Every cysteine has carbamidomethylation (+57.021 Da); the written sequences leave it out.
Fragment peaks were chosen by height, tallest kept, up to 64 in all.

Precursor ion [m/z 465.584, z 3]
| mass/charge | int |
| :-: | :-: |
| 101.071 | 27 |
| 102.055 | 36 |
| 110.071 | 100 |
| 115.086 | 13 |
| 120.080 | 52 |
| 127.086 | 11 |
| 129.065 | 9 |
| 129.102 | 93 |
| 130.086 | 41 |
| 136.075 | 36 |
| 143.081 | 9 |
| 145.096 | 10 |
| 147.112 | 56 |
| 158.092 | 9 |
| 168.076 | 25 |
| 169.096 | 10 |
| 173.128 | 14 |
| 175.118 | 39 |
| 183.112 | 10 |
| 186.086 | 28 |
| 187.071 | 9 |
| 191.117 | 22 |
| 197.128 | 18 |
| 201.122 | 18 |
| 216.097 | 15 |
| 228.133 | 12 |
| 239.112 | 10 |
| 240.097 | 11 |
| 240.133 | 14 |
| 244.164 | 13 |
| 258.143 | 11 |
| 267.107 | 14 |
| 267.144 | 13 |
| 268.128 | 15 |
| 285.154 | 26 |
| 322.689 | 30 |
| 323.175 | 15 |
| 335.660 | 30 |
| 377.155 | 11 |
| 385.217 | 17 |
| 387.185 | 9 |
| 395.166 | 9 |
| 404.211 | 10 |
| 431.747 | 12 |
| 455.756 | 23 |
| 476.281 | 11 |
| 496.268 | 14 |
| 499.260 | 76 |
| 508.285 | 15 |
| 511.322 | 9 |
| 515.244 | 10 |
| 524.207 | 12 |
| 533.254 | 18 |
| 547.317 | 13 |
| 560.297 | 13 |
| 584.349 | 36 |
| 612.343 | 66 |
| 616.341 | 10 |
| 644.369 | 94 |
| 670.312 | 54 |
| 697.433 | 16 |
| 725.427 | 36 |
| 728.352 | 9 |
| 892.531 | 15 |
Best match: RVENLIHEQEK
Estimated confidence: secure
Not ruled out: -
Molecular formula: C59H99N19O20; Theoretical neutral mass: 1393.7314 Da; Matched intensity: 58%; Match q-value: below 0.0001; Source protein: Phosphatidylinositol transfer protein beta isoform (LOC115582027, A0A671YA58); Organism: Sparus aurata; Measured neutral mass: 1393.730 Da; Stretches of unproven order: R1-E3
Marked peaks: 101.071 = Imm-Q, 102.055 = Imm-E, 110.071 = Imm-H, 120.080 = b2-NH3²⁺, 129.102 = y1-H2O, 130.086 = y1-NH3, 147.112 = y1, 228.133 = internal NL, 239.112 = internal HE-CO, 258.143 = y2-H2O, 267.107 = internal HE, 335.660 = y5²⁺, 377.155 = internal HEQ-H2O, 385.217 = b3, 387.185 = y3-NH3, 395.166 = internal HEQ, 404.211 = y3, 431.747 = b7²⁺, 496.268 = b8²⁺, 499.260 = b4, 515.244 = y4-H2O, 524.207 = internal HEQE, 533.254 = y4, 560.297 = b9²⁺, 584.349 = a5, 612.343 = b5, 670.312 = y5, 697.433 = a6, 725.427 = b6

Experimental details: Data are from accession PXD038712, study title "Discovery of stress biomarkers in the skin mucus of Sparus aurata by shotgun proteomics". Sample species: Sparus aurata. Sample details: material: skin mucus; treatment: hypoxia. The peptides come from proteins digested with trypsin. Instrument of acquisition: Q Exactive.